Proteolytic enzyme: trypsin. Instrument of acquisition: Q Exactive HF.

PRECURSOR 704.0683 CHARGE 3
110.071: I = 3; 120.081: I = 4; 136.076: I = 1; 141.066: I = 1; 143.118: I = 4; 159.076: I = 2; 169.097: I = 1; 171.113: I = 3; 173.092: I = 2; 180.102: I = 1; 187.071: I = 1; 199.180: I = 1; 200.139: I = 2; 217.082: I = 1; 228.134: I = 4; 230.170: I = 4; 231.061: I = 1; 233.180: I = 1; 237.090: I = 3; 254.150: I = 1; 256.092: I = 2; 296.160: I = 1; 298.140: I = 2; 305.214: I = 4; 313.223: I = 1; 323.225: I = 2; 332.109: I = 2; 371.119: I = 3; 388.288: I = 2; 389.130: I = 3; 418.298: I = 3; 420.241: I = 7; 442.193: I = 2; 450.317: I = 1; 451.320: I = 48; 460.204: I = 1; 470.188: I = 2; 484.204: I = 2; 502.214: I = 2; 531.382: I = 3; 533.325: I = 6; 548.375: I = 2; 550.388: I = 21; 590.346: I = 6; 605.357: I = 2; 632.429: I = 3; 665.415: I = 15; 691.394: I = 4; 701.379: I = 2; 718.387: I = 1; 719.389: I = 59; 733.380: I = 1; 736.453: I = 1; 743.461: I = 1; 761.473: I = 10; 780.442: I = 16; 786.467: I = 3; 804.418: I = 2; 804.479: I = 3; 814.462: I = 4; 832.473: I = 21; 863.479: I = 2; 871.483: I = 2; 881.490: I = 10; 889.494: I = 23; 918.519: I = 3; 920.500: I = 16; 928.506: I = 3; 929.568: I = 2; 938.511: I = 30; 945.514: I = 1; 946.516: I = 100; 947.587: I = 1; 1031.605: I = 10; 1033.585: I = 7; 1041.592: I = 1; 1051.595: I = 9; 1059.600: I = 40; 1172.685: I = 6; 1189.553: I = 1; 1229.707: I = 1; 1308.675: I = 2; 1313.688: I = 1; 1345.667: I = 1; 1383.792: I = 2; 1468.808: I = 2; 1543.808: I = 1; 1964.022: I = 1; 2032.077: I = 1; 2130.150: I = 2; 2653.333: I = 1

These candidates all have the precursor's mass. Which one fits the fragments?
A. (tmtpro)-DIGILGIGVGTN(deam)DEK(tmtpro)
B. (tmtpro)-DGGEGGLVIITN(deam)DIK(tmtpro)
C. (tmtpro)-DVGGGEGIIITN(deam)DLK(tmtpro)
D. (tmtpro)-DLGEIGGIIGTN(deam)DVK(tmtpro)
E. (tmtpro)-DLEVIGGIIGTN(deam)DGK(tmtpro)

Select D ((tmtpro)-DLGEIGGIIGTN(deam)DVK(tmtpro)). The number of matched b and y ions is 4 for A, 2 for B, 2 for C, 17 for D and 3 for E.

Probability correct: 99%
Peak annotations:
int(GT-H2O): 141.066
int(LG-CO): 143.118
int(GT): 159.076
int(LG): 171.113
int(GE): 187.071
int(TN(deam)): 217.082
int(IGG): 228.134
int(N(deam)D): 231.061
cleaved tag: 305.214
int(TN(deam)D): 332.109
int(GTN(deam)D): 389.130
b1: 420.241
y1: 451.320
b2: 533.325
y2: 550.388
b3: 590.346
y3: 665.415
a4: 691.394
b4-H2O: 701.379
b4: 719.389
y4: 780.442
a5: 804.479
b5-H2O: 814.462
b5: 832.473
y5-H2O: 863.479
b6-H2O: 871.483
y5: 881.490
b6: 889.494
a7: 918.519
y6-H2O: 920.500
b7-H2O: 928.506
y6: 938.511
b7: 946.516
a8: 1031.605
y7-H2O: 1033.585
b8-H2O: 1041.592
y7: 1051.595
b8: 1059.600
b9: 1172.685
b10: 1229.707